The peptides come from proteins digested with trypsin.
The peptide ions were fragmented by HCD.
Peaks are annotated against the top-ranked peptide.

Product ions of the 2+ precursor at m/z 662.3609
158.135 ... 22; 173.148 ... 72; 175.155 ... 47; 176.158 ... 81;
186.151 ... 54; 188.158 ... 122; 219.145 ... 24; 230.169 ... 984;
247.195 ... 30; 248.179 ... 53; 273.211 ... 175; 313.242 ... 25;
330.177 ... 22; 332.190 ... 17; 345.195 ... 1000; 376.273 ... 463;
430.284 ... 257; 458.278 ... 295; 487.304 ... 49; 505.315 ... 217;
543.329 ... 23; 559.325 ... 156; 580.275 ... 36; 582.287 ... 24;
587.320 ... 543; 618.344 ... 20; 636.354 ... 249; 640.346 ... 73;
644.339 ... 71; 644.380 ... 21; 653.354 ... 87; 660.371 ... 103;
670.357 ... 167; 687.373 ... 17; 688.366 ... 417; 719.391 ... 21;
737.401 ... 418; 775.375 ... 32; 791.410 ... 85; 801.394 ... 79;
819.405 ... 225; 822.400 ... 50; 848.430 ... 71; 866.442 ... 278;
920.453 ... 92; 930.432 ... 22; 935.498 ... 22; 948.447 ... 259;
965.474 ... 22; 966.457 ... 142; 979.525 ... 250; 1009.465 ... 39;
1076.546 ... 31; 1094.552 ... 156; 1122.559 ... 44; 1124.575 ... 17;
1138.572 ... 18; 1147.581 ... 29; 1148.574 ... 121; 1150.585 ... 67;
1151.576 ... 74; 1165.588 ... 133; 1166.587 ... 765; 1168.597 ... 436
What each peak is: 376.27 y1; 505.32 y2; 636.35 y3; 737.40 y4; 866.44 y5; 979.53 y6; 345.20 b1; 458.28 b2; 587.32 b3; 688.37 b4; 819.41 b5; 948.45 b6; 487.30 y2-H2O; 618.34 y3-H2O; 719.39 y4-H2O; 848.43 y5-H2O; 670.36 b4-H2O; 801.39 b5-H2O; 930.43 b6-H2O; 430.28 a2; 559.33 a3; 660.37 a4; 791.41 a5; 920.45 a6; 653.35 p-H2O++; 230.17 tag ion
Candidate: [+229.1629]-DIETMEK[+229.1629]
Estimated confidence: 99%
Modified residues: a TMT 6/10/11-plex tag on the N-terminus and a TMT 6/10/11-plex tag on K7
Calculated mass: 1322.7157 Da
Matched intensity: 68%
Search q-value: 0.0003
Precursor neutral mass: 1322.707 Da
Stretches of unproven order: none